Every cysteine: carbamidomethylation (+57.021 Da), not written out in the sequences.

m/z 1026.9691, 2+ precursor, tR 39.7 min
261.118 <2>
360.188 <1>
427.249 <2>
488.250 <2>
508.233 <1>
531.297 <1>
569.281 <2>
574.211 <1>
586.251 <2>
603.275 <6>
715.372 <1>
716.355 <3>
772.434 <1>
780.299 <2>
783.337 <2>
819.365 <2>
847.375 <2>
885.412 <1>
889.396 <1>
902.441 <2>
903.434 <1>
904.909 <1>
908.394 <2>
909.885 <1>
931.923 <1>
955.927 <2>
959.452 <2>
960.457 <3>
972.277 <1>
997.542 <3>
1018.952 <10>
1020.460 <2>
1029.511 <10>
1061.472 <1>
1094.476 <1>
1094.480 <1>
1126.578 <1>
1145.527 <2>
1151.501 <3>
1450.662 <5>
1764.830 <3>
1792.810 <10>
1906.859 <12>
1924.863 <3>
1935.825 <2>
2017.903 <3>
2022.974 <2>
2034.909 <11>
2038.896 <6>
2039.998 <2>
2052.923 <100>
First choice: FTGETEDKWGWLDQVNQ (confidence 0.99)
PTMs: none | Formula: C92H129N23O31 | Calculated monoisotopic mass: 2051.9225 Da | Precursor mass error: +0.6 ppm | Intensity explained: 65% | Bond coverage: 10 of 16 | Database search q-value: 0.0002 | Source protein: Branched-chain-amino-acid aminotransferase (ilvE, P0AB82) | Protein positions: 293-309 | Protein's organism: Escherichia coli | Order not shown by the fragments: F1-D7
Fragment matches:
261.118: y2
360.188: y3
488.250: y4
586.251: y5-NH3
603.275: y5
716.355: y6
780.299: b7
783.337: b13(2+)
847.375: b14(2+)
885.412: y7-NH3
902.441: y7
908.394: b8
959.452: y8
1094.480: b9
1145.527: y9
1151.501: b10
1450.662: b12
1792.810: b15
1906.859: b16
2052.923: prec

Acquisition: The study covers Saccharomyces cerevisiae and Escherichia coli str. K-12 substr. W3110. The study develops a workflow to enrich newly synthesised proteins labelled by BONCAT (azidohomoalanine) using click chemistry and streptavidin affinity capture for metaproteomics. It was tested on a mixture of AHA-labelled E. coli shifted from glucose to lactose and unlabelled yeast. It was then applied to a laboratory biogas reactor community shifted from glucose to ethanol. Experimental condition: extract: newly synthesised protein eluate (amino acid-blocked streptavidin beads). The digest was prepared with trypsin. Instrument = Bruker Daltonics timsTOF series.